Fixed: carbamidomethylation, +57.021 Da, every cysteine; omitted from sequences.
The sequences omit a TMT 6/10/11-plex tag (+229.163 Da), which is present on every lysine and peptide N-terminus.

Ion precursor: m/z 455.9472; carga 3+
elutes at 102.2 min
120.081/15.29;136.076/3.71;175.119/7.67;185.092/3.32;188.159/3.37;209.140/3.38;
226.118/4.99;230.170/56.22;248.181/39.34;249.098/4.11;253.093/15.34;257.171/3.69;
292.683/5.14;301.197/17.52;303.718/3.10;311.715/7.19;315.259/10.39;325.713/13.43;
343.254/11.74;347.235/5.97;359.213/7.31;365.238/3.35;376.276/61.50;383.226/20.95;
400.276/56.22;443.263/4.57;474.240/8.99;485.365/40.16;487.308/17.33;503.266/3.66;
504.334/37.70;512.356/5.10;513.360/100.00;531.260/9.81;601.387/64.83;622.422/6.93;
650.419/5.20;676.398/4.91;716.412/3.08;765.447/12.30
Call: IGLHDPQK - near certain, 99%
Modified residues: only the fixed ones
Mass error: +1.2 ppm
Matched intensity: 79%
Cleavages seen: 7 of 7
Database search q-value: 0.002
Source protein: Regenerating islet-derived protein 4 (REG4, Q9BYZ8)
Location: 94-101
Measured neutral mass: 1364.820 Da
Cleavage: one end was not made by the enzyme
Stretches of unproven order: none
Peak assignments: 376.276: y1 +K; 504.334: y2 +Q; 601.387: y3 +P; 301.197: y3++; 716.412: y4 +D; 343.254: b1 +I; 400.276: b2 +G; 513.360: b3 +L; 650.419: b4 +H; 325.713: b4++; 765.447: b5 +D; 383.226: b5++; 487.308: y2-NH3; 292.683: y3-NH3++; 315.259: a1; 485.365: a3; 622.422: a4; 226.118: internal-PQ; 253.093: internal-HD; 230.170: cleaved tag

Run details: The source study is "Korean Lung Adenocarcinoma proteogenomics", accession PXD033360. Species sampled: Homo sapiens. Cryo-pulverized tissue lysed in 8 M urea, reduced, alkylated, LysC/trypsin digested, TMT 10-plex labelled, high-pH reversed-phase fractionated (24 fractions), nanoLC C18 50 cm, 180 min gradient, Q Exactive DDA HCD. Conditions of this sample: material: lung tissue; clinical group: never-smoker lung adenocarcinoma without EGFR or ALK alteration; extract: tryptic peptides, high-pH reversed-phase fraction, global proteome; fraction: 8. Enzymatic digestion was performed using trypsin. Acquisition: HCD on Q Exactive.